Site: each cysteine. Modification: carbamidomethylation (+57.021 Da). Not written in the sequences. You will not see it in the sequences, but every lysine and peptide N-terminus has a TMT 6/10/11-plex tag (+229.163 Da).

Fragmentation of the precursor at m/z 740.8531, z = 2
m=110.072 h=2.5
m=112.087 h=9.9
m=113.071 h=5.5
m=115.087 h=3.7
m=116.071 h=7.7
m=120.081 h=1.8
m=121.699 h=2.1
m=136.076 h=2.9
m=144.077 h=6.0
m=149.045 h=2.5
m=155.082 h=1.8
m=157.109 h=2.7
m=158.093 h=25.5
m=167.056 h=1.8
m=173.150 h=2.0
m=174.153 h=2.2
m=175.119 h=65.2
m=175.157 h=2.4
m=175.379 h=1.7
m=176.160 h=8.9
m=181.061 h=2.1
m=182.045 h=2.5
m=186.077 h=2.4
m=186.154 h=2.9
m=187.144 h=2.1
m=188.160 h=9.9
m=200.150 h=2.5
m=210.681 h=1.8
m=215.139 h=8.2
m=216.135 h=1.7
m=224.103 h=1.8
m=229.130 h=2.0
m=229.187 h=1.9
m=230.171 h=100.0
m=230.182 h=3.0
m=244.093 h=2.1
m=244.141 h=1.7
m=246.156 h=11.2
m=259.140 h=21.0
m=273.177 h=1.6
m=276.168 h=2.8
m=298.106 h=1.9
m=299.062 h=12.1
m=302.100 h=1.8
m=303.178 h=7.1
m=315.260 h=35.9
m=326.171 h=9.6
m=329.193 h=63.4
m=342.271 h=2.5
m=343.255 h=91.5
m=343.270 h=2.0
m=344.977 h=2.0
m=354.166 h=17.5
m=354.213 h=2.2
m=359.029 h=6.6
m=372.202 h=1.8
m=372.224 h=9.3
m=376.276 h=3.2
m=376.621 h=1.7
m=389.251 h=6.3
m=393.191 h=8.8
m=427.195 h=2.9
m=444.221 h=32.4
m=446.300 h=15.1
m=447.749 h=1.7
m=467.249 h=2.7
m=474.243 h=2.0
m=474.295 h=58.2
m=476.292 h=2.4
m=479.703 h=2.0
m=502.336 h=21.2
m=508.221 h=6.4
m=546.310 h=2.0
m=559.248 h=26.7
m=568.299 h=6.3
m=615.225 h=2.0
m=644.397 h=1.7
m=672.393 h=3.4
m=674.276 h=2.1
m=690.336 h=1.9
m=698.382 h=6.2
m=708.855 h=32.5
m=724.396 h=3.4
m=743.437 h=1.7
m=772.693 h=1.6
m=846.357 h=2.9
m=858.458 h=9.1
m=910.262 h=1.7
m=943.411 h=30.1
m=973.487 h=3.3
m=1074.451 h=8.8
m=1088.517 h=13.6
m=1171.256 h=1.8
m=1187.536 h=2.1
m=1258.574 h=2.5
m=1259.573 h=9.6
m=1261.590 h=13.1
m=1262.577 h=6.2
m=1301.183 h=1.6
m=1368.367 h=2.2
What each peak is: {"y1 +R": 175.119, "y2 +A": 246.156, "y3 +M(+15.99)": 393.191, "y4 +D": 508.221, "b1 +L": 343.255, "b2 +M": 474.295, "b4 +PT": 672.393, "b5 +A": 743.437, "b6 +D": 858.458, "b7 +D": 973.487, "b8 +D": 1088.517, "y1-H2O": 157.109, "y1-NH3": 158.093, "y2-NH3": 229.130, "y3-CH4SO": 329.193, "y4-CH4SO": 444.221, "y5-CH4SO": 559.248, "y6-CH4SO": 674.276, "y8-CH4SO": 846.357, "y9-CH4SO": 943.411, "y10-CH4SO": 1074.451, "a1": 315.260, "a2": 446.300, "a4": 644.397, "p-CH4SO++": 708.855, "int ADD": 302.100, "int PTADDD": 615.225, "immonium R-NH3": 112.087, "tag ion": 230.171}
Interpretation: LMPTADDDM(+15.99)AR (confident, 99%)
Chemical formula: C57[13C]4H102N15[15N]O22S2 | Monoisotopic mass: 1479.6901 Da | Precursor mass error: +1.1 ppm | Share of listed intensity explained: 68% | Protein: Ubiquitin carboxyl-terminal hydrolase 24 (Usp24, B1AY13) | Position in protein: 1182-1192 | Neutral mass: 1479.692 Da

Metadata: This one is from Mus musculus. Sample conditions: strain: C57BL/6 background; material: tibialis anterior muscle; health: mixed: healthy and Duchenne muscular dystrophy models; time: 80 weeks of age; multiplexed genotypes: wild type, mdx, mdx52 (3 mice each); fraction: IEF fraction 12. Proteins were subjected to digestion with trypsin. Which instrument and fragmentation? Q Exactive and HCD.